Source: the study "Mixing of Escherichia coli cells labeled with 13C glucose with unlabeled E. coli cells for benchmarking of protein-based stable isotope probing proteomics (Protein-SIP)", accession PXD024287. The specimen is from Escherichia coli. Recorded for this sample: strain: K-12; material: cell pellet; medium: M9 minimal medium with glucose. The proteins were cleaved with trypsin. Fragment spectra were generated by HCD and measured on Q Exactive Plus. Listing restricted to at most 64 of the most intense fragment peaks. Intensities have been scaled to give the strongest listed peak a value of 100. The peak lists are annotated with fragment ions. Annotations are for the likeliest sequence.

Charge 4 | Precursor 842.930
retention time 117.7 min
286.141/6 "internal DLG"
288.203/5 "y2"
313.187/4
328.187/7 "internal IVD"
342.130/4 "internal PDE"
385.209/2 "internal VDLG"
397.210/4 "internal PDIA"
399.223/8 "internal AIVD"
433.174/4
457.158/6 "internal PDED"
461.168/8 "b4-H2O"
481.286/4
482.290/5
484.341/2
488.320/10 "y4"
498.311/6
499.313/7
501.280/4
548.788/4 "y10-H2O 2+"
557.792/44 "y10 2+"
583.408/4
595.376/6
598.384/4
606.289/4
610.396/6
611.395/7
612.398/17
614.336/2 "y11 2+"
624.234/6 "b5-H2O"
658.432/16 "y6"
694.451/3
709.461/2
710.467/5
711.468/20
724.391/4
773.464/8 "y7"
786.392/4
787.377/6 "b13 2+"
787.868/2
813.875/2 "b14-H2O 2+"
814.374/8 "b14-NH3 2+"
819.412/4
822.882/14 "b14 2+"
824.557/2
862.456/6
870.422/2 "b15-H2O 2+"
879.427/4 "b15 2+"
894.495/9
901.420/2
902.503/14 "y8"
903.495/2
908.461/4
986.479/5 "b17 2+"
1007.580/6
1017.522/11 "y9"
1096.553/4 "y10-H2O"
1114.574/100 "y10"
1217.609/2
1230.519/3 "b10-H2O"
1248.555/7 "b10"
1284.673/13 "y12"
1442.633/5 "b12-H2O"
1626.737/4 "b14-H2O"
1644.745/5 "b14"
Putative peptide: EADYYLNEHIPDIAIVDLGLPDEDGLSLIR (confidence 90%)
Modifications: none | Theoretical neutral mass: 3367.6824 Da | Share of listed intensity explained: 68% | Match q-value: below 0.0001 | Measured neutral mass: 3367.691 Da | Order not shown by the fragments: E1-I10, P11-I13, V16-D17, G25-L26, S27-L28, I29-R30